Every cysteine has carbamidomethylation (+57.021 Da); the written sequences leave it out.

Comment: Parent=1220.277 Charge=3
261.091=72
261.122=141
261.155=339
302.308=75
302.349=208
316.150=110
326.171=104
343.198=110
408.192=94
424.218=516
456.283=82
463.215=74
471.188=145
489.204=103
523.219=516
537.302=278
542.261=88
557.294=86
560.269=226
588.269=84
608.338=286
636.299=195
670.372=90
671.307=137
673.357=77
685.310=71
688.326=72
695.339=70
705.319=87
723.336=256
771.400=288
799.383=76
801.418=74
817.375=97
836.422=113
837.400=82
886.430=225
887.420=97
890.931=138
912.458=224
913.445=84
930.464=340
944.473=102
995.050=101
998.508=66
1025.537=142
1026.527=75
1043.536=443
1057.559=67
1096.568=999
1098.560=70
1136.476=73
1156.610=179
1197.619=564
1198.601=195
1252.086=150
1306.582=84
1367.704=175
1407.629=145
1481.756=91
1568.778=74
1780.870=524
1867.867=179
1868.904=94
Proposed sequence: EMLDVTQILLPYFDLSPDSNGLTPIDYAIYNK - very strong, 99%
Bond coverage: 19 of 31 | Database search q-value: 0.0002 | Observed mass: 3657.809 Da | Residues whose order the peaks leave open: E1-M2, L3-D4, T6-Q7, P11-S16, P17-D18, G21-L22, P24-I25, N31-K32
Assignments: 1096.568 [y9], 1197.619 [y10], 1780.870 [y16], 424.218 [y3], 523.219 [internal PYFD], 1043.536 [b9], 930.464 [b8], 261.155 [y2], 771.400 [y6], 608.338 [y5], 537.302 [y4], 723.336 [internal PYFDLS], 560.269 [internal PIDYA], 886.430 [y7], 912.458 [b8-H2O], 636.299 [internal PYFDL], 1156.610 [b10], 1367.704 [y12], 1252.086 [y22++], 471.188 [b4-H2O], 1025.537 [b9-H2O], 261.122 [internal PY], 890.931 [y16++], 671.307 [b6-H2O], 343.198 [internal TQI], 316.150 [internal DVT], 326.171 [internal PID], 489.204 [b4], 817.375 [b7], 408.192 [internal PYF], 1481.756 [y13], 913.445 [b8-NH3], 588.269 [b5], 456.283 [internal TQIL], 673.357 [internal PIDYAI], 1026.527 [b9-NH3], 1568.778 [y14], 463.215 [internal FDLS], 261.091 [b2]

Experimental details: Sample species: Giardia duodenalis assemblage B. Recorded for this sample: strain: WBC6; material: trophozoites; genotype: wild type (untransfected); medium: modified TYI-S-33. The sample was digested using trypsin. For these measurements the instrument was Q Exactive HF and fragmentation was done by HCD.